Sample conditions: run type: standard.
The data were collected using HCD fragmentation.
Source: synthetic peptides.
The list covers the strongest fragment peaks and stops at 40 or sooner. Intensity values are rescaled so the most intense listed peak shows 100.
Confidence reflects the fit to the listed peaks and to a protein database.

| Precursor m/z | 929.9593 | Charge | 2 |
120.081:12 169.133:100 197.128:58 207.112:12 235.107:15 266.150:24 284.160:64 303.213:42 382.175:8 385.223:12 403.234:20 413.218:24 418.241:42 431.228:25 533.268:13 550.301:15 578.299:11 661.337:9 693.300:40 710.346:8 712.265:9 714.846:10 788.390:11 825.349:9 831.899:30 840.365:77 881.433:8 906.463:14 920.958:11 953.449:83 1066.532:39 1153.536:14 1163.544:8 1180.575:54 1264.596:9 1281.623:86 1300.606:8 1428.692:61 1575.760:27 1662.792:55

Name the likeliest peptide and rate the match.
PVSFFTNLLFC(+57.02)DDRK
Estimated probability: 99%

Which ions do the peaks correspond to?
y2 303.213
y3 418.241
y4 533.268
y5 693.300
y6 840.365
y7 953.449
y8 1066.532
y9 1180.575
y10 1281.623
y11 1428.692
y11++ 714.846
y12 1575.760
y12++ 788.390
y13 1662.792
y13++ 831.899
y14++ 881.433
b2 197.128
b3 284.160
b4 431.228
b5 578.299
b8 906.463
y9-NH3 1163.544
y10-NH3 1264.596
b3-H2O 266.150
b4-H2O 413.218
b6-H2O 661.337
a2 169.133
a4 403.234
a5 550.301
precursor-H2O++ 920.958
int SF-CO 207.112
int SF 235.107
int SFF 382.175
imm F 120.081

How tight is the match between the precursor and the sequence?
Calc. m/z 929.9615, error -2.3 ppm.

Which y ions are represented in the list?
y2, y3, y4, y5, y6, y7, y8, y9, y10, y11, y12, y13 and y14.

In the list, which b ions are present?
b2, b3, b4, b5 and b8.

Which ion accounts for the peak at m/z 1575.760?
The peak at m/z 1575.760 belongs to y12, i.e. the last 12 residues (FFTNLLFCDDRK), charge 1+.